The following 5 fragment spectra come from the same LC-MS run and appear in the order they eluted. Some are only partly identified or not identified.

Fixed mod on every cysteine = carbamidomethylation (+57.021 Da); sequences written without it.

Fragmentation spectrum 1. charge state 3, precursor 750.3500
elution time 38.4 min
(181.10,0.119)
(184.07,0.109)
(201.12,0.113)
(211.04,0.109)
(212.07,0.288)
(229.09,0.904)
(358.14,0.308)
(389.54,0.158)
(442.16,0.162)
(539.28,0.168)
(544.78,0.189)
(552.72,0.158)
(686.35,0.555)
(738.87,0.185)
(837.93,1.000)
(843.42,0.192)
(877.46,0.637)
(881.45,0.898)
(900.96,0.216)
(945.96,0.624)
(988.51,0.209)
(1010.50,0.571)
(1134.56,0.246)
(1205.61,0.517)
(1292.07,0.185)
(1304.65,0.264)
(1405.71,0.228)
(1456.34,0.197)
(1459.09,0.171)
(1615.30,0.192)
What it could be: {"NNEESPTATVAEQGEDITSKK at M+1": "90%"}
Molecular formula: C91H150N26O40
Marked peaks: 201.12 is int TV, 212.07 is b2-NH3, 229.09 is b2, 358.14 is b3, 738.87 is y14++, 837.93 is y16++, 877.46 is y8, 881.45 is y17++, 945.96 is y18++, 988.51 is y9-NH3, 1010.50 is y19++, 1134.56 is y10, 1205.61 is y11, 1304.65 is y12, 1405.71 is y13

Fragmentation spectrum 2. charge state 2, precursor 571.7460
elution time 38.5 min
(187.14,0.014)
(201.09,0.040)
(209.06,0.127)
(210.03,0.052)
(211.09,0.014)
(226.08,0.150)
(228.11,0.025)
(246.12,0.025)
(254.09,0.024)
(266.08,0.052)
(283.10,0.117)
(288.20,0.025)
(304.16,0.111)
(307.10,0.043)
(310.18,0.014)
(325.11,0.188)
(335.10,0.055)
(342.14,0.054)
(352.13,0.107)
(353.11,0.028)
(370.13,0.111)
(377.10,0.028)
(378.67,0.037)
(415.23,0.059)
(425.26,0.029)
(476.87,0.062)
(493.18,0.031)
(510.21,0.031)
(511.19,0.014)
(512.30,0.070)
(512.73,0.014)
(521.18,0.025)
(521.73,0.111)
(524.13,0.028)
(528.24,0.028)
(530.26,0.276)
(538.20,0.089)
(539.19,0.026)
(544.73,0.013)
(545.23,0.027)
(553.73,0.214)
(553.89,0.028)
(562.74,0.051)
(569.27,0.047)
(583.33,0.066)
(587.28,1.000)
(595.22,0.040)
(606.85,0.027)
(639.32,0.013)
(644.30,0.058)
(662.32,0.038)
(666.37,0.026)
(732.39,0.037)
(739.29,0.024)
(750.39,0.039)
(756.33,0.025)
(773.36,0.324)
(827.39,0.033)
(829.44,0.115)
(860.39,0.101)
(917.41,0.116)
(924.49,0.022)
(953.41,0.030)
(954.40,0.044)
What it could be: {"[-17.0265]-QNGSWGPEER": "99%"}
Molecular formula: C48H67N15O18
Error: -1.2 ppm
Marked peaks: 209.06 is b2-NH3, 226.08 is b2, 266.08 is b3-NH3, 283.10 is b3, 304.16 is y2, 342.14 is a4, 352.13 is b4-H2O, 353.11 is b4-NH3, 370.13 is b4, 378.67 is y6-NH3++, 530.26 is y4, 538.20 is b5-H2O, 562.74 is precursor-H2O++, 569.27 is y5-H2O, 587.28 is y5, 595.22 is b6-H2O, 756.33 is y6-NH3, 773.36 is y6, 860.39 is y7, 917.41 is y8

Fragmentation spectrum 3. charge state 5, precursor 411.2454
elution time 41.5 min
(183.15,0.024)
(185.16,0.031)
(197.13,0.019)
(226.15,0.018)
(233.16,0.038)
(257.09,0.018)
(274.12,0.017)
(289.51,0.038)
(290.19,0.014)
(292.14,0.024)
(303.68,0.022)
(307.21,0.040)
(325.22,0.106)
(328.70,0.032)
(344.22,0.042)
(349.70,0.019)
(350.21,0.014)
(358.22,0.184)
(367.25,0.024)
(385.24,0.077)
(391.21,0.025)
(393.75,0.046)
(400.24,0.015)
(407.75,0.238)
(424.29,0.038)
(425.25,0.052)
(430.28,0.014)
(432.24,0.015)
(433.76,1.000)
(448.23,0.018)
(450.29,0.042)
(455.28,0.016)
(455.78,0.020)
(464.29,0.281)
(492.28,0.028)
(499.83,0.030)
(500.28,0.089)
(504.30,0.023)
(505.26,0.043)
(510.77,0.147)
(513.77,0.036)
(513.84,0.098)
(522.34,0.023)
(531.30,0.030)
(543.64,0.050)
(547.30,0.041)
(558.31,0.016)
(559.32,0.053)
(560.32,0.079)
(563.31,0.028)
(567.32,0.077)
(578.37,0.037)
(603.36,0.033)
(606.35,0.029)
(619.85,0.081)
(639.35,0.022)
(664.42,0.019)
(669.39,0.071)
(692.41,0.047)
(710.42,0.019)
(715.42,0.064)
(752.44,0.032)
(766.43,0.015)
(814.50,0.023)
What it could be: {"KPVVPGHVLVCPLRPVER": "99%"}
Molecular formula: C93H158N28O22S
Error: +3.9 ppm
Marked peaks: 197.13 is int PV, 226.15 is b2, 289.51 is y7+++, 292.14 is int PGH, 307.21 is b3-H2O, 325.22 is b3, 328.70 is y5++, 349.70 is b7-NH3++, 358.22 is b7++, 367.25 is int PLR, 385.24 is y6++, 391.21 is int VPGH, 407.75 is b8++, 424.29 is b4, 425.25 is y7-NH3++, 433.76 is y7++, 455.28 is b9-H2O++, 455.78 is b9-NH3++, 464.29 is b9++, 492.28 is y12+++, 500.28 is y4, 504.30 is int PGHVL, 505.26 is y8-NH3++, 543.64 is y14+++, 578.37 is b6, 603.36 is int PGHVLV, 619.85 is y10++, 639.35 is y5-NH3, 669.39 is y11++, 692.41 is int PLRPVE, 715.42 is b7, 752.44 is y6-NH3, 766.43 is y13++, 814.50 is b8

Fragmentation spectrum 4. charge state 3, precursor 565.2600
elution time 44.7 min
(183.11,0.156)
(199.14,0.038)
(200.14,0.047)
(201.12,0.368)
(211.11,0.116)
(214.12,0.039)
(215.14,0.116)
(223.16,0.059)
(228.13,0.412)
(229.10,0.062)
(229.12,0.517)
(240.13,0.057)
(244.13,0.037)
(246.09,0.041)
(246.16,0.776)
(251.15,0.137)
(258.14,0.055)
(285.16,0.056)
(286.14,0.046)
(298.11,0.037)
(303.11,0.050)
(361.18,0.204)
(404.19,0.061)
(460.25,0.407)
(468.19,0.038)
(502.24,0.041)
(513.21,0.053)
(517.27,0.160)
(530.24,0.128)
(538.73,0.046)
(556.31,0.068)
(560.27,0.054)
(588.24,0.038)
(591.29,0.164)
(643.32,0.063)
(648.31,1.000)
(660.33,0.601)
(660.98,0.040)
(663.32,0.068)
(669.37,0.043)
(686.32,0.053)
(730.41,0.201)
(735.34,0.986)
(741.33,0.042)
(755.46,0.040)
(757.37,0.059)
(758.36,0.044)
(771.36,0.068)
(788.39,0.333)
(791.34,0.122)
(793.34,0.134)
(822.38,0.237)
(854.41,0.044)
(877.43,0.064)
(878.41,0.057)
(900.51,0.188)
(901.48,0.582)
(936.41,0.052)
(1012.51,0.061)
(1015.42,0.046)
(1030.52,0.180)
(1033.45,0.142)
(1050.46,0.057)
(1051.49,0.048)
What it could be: {"INMNGINNSSGMVDAR at M+1": "40%", "INMN[+0.9840]GINNSSGMVDAR": "30%", "INMNGIN[+0.9840]NSSGMVDAR": "15%"}
Marked peaks (top candidate): 200.14 is a2, 211.11 is b2-NH3, 228.13 is b2, 246.09 is int NM, 246.16 is y2, 285.16 is int NGI, 286.14 is int VDA, 303.11 is int MNG, 361.18 is y3, 460.25 is y4, 502.24 is a5, 513.21 is b5-NH3, 530.24 is b5, 591.29 is y5, 643.32 is b6, 648.31 is y6, 735.34 is y7, 757.37 is b7, 822.38 is y8, 936.41 is y9, 1033.45 is y10-NH3, 1050.46 is y10

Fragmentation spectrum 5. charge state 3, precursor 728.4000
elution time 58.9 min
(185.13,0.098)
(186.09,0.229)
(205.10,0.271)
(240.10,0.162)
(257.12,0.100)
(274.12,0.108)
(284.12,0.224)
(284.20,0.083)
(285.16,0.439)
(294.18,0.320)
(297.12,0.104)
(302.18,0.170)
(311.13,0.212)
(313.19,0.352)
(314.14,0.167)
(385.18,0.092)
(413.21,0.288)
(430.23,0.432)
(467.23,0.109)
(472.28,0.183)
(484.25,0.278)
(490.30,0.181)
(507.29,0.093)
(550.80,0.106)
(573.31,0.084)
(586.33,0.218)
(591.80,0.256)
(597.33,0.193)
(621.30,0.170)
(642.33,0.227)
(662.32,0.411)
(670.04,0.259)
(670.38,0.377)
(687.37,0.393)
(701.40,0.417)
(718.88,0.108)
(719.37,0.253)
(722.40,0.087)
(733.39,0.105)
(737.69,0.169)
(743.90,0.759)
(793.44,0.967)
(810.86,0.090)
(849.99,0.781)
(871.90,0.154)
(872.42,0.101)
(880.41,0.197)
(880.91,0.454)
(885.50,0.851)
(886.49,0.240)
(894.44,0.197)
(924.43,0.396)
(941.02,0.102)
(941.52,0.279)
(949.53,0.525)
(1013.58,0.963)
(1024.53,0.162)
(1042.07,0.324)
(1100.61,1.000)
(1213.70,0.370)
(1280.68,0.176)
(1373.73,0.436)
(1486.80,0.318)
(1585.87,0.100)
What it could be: {"VGQQAIVLCISPSKPNPVFK at M+1": "90%"}
Molecular formula: C99H164N26O27S
Marked peaks: 185.13 is int AI, 186.09 is int GQ, 257.12 is int QQ, 274.12 is int LC, 284.20 is int AIV, 285.16 is b3, 294.18 is y2, 313.19 is int QAI, 314.14 is int GQQ, 385.18 is int GQQA, 413.21 is b4, 467.23 is b5-NH3, 484.25 is b5, 490.30 is y4, 507.29 is y9++, 550.80 is y10++, 597.33 is b6, 687.37 is y12++, 701.40 is y6, 722.40 is precursor-NH3+++, 743.90 is y13++, 793.44 is y14++, 849.99 is y15++, 885.50 is y16++, 941.02 is y17-NH3++, 941.52 is y17-NH3++ isotope, 949.53 is y17++, 1013.58 is y9, 1042.07 is y19++, 1100.61 is y10, 1213.70 is y11, 1373.73 is y12, 1486.80 is y13, 1585.87 is y14

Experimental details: The sample derives from Homo sapiens. The study asks which proteins released by acute myeloid leukemia blasts, as soluble secretome or in extracellular vesicles such as exosomes, might mediate apoptosis resistance in the bone marrow microenvironment. This part holds Q Exactive runs of AML exosome preparations. Experimental condition: material: exosomes (extracellular vesicles) from AML blasts; clinical group: acute myeloid leukemia; method: LC-MS/MS, Q Exactive. The digesting enzyme was trypsin. Method used for fragmentation: HCD.